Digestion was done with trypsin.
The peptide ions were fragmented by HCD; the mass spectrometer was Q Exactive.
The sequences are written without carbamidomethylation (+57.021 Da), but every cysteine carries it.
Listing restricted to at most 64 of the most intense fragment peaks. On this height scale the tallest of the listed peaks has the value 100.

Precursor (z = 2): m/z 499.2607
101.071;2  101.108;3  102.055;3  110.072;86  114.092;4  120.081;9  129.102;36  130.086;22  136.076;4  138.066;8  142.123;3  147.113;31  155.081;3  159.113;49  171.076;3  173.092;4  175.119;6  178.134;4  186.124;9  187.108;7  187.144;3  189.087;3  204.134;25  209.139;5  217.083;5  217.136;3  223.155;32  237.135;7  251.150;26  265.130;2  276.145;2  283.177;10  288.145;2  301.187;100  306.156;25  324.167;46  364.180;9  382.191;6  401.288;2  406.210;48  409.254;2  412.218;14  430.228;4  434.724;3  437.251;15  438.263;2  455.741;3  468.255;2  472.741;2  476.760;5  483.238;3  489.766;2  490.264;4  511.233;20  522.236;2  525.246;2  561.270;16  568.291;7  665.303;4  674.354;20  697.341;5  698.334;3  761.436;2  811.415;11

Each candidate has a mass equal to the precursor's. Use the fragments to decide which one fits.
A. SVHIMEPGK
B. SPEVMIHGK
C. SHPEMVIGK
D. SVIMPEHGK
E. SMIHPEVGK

A, sequence SVHIMEPGK. Looking at matched b and y ions, we get 13 for A, 3 for B, 3 for C, 7 for D and 3 for E.

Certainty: 99%
Annotated peaks: 101.108 is imm(K), 102.055 is imm(E), 110.072 is imm(H), 129.102 is y1-18, 130.086 is y1-17, 147.113 is y1, 155.081 is internal PG, 159.113 is a2, 186.124 is y2-18, 187.108 is b2, 204.134 is y2, 209.139 is internal VH-28, 223.155 is internal HI-28, 237.135 is internal VH, 251.150 is internal HI, 283.177 is y3-18, 301.187 is y3, 306.156 is b3-18, 324.167 is b3, 382.191 is internal HIM, 406.210 is y7(2+), 409.254 is a4, 412.218 is y4-18, 430.228 is y4, 437.251 is b4, 455.741 is y8(2+), 511.233 is internal HIME, 561.270 is y5, 568.291 is b5, 674.354 is y6, 811.415 is y7